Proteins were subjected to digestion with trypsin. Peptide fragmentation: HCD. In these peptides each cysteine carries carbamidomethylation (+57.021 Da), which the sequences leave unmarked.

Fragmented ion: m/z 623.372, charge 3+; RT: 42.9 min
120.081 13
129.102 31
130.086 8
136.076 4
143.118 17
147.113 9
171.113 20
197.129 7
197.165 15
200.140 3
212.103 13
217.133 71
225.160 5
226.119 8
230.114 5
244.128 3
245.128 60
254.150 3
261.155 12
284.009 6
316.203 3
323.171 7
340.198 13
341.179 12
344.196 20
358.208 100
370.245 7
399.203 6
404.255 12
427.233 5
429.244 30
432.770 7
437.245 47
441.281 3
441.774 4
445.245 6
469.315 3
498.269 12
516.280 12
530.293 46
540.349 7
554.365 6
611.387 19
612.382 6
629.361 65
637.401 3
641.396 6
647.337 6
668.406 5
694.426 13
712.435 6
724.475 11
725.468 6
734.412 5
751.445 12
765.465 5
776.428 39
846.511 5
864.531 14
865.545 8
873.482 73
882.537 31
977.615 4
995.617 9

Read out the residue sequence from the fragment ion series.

The precursor m/z of 623.372 at charge 3+ translates to a neutral mass of 1867.094 Da.

The y series goes from the C-terminus, and its starting value is water plus a proton (19.018):
y1 147.113: +128.095 = K
y2 261.155: +114.042 = N
y3 358.208: +97.053 = P
y4 429.244: +71.036 = A
y5 530.293: +101.049 = T
y6 629.361: +99.068 = V
y7 776.428: +147.067 = F
y8 873.482: +97.054 = P
Subtracting the last y ion from MH+: 994.62 = an unread stretch

For the b series, read from the N-terminus and start from a proton (1.007):
b2 171.113: +170.106 = a gap that fits A + V, or G + L/I (order open)
b4 370.245: +199.132 = a gap that fits A + K (order open)
b5 469.315: +99.070 = V
b6 540.349: +71.034 = A
b7 611.387: +71.038 = A
b8 724.475: +113.088 = L/I
b10 882.537: +158.062 = a gap that fits A + S, or G + T (order open)
b11 995.617: +113.080 = L/I

Putting the steps together: <gap 170.106><gap 199.132>VAAL<gap 158.062>LPFVTAPNK. This is not a full sequence. Read L as L or I.

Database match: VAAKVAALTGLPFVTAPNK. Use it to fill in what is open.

Gap 170.106 -> VA (170.106)
Gap 199.132 -> AK (199.132)
Gap 158.062 -> TG (158.069)
The peptide's calculated mass is 1867.093 Da.

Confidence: 99%
What each peak is:
120.08 F immonium
129.10 y1-H2O+
130.09 y1-NH3+
143.12 a2+
147.11 y1+
171.11 b2+
200.14 internal-AK
212.10 internal-PN
217.13 internal-PF-CO
244.13 y2-NH3+
245.13 internal-PF
261.16 y2+
340.20 y3-H2O+
341.18 y3-NH3+
344.20 internal-PFV
358.21 y3+
370.25 b4+
404.26 b9-H2O++
429.24 y4+
432.77 b10-H2O++
437.25 y8++
441.77 b10++
445.25 internal-PFVT
469.32 b5+
516.28 internal-PFVTA
530.29 y5+
540.35 b6+
611.39 b7+
629.36 y6+
724.48 b8+
776.43 y7+
864.53 b10-H2O+
873.48 y8+
882.54 b10+
977.62 b11-H2O+
995.62 b11+